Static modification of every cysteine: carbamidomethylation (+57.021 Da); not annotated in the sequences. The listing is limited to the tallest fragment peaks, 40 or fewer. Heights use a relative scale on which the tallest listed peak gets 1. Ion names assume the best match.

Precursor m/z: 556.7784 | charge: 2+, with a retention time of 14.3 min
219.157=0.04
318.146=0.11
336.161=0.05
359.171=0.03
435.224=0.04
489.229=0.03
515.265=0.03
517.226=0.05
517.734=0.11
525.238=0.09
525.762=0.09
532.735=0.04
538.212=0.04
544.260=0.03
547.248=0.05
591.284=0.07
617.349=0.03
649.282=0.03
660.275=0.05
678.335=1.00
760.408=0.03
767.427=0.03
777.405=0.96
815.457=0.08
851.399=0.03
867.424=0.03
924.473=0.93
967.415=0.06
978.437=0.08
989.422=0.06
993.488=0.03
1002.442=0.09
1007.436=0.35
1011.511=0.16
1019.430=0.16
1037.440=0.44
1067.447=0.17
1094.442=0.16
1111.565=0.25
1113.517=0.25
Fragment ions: 678.335 (y6); 777.405 (y7); 924.473 (y8); 1011.511 (y9); 336.161 (b3); 435.224 (b4); 993.488 (y9-H2O); 318.146 (b3-H2O)
Interpretation: TSFVSEEVSK, 90%
Molecular formula: C48H77N11O19
Theoretical neutral mass: 1111.5397 Da
Mass error: +2.3 ppm
Matched intensity: 52%
Bonds covered: 4 of 9
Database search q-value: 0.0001
Neutral mass: 1111.542 Da
Residues whose order the peaks leave open: S5-K10

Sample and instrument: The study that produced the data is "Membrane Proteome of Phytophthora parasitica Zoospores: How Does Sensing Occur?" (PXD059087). Derived from Phytophthora nicotianae. The study asks which membrane proteins of Phytophthora parasitica zoospores could mediate environmental sensing, and whether they are polarized between flagella and cell body. Flagella and cell bodies were separated by vortexing, enriched for membrane proteins, gel-fractionated into bands and analysed by label-free LC-MS/MS in four biological replicates per fraction. Recorded for this sample: material: zoospore flagella membrane fraction; time: zoospore stage; medium: V8 liquid medium, then 2% water agar for 7 days, zoospores released in water; extract: membrane-enriched (Mem-PER), SDS-PAGE gel band in-gel tryptic digest. Cleaved with trypsin. Instrument of acquisition: timsTOF Pro.